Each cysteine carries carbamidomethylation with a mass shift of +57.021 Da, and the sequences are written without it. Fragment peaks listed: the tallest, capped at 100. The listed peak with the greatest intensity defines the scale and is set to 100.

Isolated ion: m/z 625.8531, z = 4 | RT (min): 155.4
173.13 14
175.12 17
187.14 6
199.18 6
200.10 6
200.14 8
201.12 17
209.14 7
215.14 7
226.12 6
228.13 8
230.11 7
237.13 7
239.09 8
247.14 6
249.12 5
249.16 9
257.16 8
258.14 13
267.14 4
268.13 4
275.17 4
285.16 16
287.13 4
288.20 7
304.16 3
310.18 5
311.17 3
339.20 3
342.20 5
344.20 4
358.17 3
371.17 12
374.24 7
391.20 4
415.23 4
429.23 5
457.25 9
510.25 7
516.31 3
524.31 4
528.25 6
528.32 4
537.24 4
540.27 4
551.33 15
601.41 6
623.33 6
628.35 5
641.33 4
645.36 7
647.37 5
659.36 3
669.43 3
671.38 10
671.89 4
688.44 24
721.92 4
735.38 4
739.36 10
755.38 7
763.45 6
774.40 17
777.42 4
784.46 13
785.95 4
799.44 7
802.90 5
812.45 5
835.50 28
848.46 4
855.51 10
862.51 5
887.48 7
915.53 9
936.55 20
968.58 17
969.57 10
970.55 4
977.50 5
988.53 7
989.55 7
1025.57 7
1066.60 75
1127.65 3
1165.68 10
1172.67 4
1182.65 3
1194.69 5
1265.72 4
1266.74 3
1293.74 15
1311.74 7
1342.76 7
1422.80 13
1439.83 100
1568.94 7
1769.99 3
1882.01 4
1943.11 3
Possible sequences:
1) TGAQSLLDFKPGLGFRPLLDVQK (very high)
Mods: none
Monoisotopic mass: 2499.3849 Da
Mass error: -0.7 ppm
Bond coverage: 11 of 22
Measured neutral mass: 2499.383 Da
Peak labels:
internal-GLG: 228.13
b3: 230.11
y2-H2O: 257.16
y2-NH3: 258.14
y2: 275.17
internal-AQS: 287.13
internal-LLD: 342.20
b4: 358.17
y3: 374.24
internal-DFK: 391.20
internal-SLLD: 429.23
b6-H2O: 540.27
internal-PGLGFR: 628.35
b7: 671.38
y12^2: 671.89
y14^2: 784.46
y16^2: 915.53
y8: 968.58
y20-NH3^2: 1127.65
y10: 1172.67
y12: 1342.76
y13-NH3: 1422.80
y13: 1439.83
b18-NH3: 1882.01
y17: 1943.11

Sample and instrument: Species of origin: Schistosoma mansoni. Peptides were generated by digestion with trypsin.